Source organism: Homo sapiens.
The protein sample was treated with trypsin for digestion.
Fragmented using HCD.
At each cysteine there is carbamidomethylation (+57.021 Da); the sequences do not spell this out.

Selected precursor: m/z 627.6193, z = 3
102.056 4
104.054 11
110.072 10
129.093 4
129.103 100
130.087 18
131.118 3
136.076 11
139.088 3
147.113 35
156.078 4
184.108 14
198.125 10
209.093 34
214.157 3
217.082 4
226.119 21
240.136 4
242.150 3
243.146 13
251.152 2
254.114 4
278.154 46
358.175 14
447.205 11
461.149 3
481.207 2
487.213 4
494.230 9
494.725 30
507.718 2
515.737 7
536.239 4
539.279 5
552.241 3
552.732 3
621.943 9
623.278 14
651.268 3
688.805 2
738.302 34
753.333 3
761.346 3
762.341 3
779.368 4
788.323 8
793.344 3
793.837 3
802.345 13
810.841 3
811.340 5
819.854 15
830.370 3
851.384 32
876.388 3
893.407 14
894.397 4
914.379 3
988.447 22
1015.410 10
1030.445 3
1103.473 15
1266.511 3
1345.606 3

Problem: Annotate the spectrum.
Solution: imm. E (102.056), imm. M (104.054), imm. H (110.072), y1-H2O (129.103), y1-NH3 (130.087), imm. Y (136.076), y1 (147.113), internal ES (217.082), b2-NH3 (226.119), b2 (243.146), internal HI (251.152), y2 (278.154), b3 (358.175), b7(2+) (447.205), internal N[+0.9840]HID (481.207), b4 (487.213), y4 (494.230), y8(2+) (494.725), b8(2+) (515.737), internal DEKY (536.239), y9(2+) (552.241), precursor-NH3(3+) (621.943), y5 (623.278), y11-H2O(2+) (688.805), y6 (738.302), y12-H2O(2+) (753.333), b6-NH3 (761.346), y12(2+) (762.341), b13-H2O(2+) (793.344), b13-NH3(2+) (793.837), b13(2+) (802.345), y13-H2O(2+) (810.841), y13-NH3(2+) (811.340), y13(2+) (819.854), y7 (851.384), b7-NH3 (876.388), b7 (893.407), y8 (988.447), y9 (1103.473)

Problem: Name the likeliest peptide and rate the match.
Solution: NKDEKYN[+0.9840]HIDESEMK
ID confidence: 99%
Lower-ranked matches: none close

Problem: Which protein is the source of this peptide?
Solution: Heat shock protein 105 kDa (HSPH1, Q92598), residues 735 to 749.

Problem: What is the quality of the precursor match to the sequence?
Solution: With a calculated m/z of 627.6159, the error comes to +5.5 ppm.

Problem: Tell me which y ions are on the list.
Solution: y1, y2, y4, y5, y6, y7, y8, y9, y12 and y13.

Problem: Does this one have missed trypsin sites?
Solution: Missed cleavage count: 2; located after K2 and K5.